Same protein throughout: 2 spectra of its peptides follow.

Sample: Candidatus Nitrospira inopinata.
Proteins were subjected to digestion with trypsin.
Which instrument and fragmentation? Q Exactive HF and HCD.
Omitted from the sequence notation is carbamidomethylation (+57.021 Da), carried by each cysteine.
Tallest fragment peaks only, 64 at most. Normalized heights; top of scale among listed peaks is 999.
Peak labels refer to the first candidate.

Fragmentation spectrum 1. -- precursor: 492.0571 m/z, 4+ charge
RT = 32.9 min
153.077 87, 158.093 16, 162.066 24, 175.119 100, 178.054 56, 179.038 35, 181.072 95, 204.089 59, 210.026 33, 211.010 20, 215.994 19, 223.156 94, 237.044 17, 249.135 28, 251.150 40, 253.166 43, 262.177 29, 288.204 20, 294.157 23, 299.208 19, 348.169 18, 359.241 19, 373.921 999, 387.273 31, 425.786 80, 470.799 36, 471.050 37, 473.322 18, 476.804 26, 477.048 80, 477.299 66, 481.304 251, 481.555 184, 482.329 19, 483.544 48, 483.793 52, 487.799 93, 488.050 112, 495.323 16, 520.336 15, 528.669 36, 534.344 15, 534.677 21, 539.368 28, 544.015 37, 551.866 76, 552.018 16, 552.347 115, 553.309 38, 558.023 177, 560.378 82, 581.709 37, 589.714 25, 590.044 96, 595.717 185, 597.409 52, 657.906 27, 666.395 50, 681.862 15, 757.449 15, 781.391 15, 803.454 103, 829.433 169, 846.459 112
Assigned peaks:
153.077 a1
158.093 y1-NH3
175.119 y1
181.072 b1
288.204 y2
294.157 b2
299.208 y5++
373.921 y9+++
387.273 y3
425.786 y7++
487.799 precursor-NH3++++
488.050 precursor-NH3++++ isotope
495.323 y8-NH3++
534.344 y13+++
534.677 y13+++ isotope
551.866 y9-NH3++
558.023 y14+++
560.378 y9++
595.717 y15+++
597.409 y5
657.906 y11-NH3++
829.433 b7-NH3
846.459 b7
Candidate: (+43.01)-HIALRPDLRPRPLVLR (0.85)

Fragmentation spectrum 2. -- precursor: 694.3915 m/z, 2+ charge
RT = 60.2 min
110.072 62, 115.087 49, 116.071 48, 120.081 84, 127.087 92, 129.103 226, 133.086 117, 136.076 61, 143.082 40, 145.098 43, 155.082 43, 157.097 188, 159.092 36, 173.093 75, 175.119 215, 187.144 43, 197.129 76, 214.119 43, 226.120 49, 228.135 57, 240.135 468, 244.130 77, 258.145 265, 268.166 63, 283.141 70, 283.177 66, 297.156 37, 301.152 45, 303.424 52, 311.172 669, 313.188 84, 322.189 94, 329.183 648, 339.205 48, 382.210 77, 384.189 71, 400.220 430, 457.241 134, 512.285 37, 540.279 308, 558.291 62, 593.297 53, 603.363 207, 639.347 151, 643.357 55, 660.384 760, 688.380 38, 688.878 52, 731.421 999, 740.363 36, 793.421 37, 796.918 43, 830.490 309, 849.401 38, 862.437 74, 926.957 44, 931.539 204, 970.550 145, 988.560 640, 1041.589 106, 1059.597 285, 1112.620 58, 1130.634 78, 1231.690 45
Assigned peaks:
115.087 internal AA-CO
120.081 immonium F
127.087 internal GP-CO
129.103 a1
143.082 internal AA
145.098 internal TA-CO
155.082 internal GP
157.097 b1
173.093 internal TA
175.119 y1
226.120 internal AGP
228.135 internal VAG
240.135 b2-H2O
244.130 internal TAA
258.145 b2
297.156 internal AGPA
301.152 internal TAAG
311.172 b3-H2O
322.189 y2
329.183 b3
339.205 internal GPAL
382.210 b4-H2O
400.220 b4
457.241 b5
540.279 b6-H2O
558.291 b6
603.363 y5
639.347 b7-H2O
643.357 y6-NH3
660.384 y6
731.421 y7
830.490 y8
931.539 y9
970.550 y10-H2O
988.560 y10
1041.589 y11-H2O
1059.597 y11
1112.620 y12-H2O
1130.634 y12
1231.690 y13
Candidate: (+43.01)-LTAAGTVAGPALFR (0.90)

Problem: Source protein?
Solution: Multicopper oxidase (NITINOP_1014, A0A0S4KPR2).